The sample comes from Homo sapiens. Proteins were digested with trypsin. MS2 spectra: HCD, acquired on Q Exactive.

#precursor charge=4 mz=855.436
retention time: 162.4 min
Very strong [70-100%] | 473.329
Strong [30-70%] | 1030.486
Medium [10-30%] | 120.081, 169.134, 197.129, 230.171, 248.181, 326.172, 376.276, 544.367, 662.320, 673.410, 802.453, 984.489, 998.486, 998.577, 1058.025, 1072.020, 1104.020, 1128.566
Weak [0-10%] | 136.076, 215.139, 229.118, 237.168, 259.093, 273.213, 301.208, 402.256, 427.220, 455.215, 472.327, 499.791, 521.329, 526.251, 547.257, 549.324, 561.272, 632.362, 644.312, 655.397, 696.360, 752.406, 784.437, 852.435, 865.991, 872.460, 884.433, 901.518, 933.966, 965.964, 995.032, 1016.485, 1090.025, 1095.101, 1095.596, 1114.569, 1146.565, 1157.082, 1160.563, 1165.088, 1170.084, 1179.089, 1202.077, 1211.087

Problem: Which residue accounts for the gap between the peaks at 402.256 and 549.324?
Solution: The distance between the peaks is 147.068, which fits the residue mass of phenylalanine (F), 147.068.

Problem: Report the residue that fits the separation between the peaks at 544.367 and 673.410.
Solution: The peaks are 129.043 apart, matching glutamate (E) with residue mass 129.043.

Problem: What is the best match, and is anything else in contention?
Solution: (+229.16)-ATFM(+15.99)VGSYGPRPEEYEFLTPVEEAPK(+229.16), 0.99

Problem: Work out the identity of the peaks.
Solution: {"120.08": "immonium F", "136.08": "immonium Y", "169.13": "int. PV-CO", "197.13": "int. PV", "215.14": "int. LT", "229.12": "int. VE", "230.17": "intact tag", "237.17": "y2++", "259.09": "int. EE", "273.21": "a1", "301.21": "b1", "326.17": "int. PVE", "376.28": "y1", "402.26": "b2", "427.22": "int. TPVE", "455.22": "int. PVEE", "473.33": "y2", "499.79": "y7++", "521.33": "a3", "526.25": "int. PVEEA", "544.37": "y3", "549.32": "b3", "632.36": "b4-CH4SO", "655.40": "y4-H2O", "673.41": "y4", "696.36": "b4", "784.44": "y5-H2O", "802.45": "y5", "884.43": "b14++", "901.52": "y6", "965.96": "b15++", "998.58": "y7", "1030.49": "b16++", "1104.02": "b17++", "1160.56": "b18++", "1202.08": "b19-H2O++", "1211.09": "b19++"}

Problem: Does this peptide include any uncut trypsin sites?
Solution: No.

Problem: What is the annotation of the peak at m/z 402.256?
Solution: m/z 402.256, ion b2, the first 2 residues (AT), charge 1+.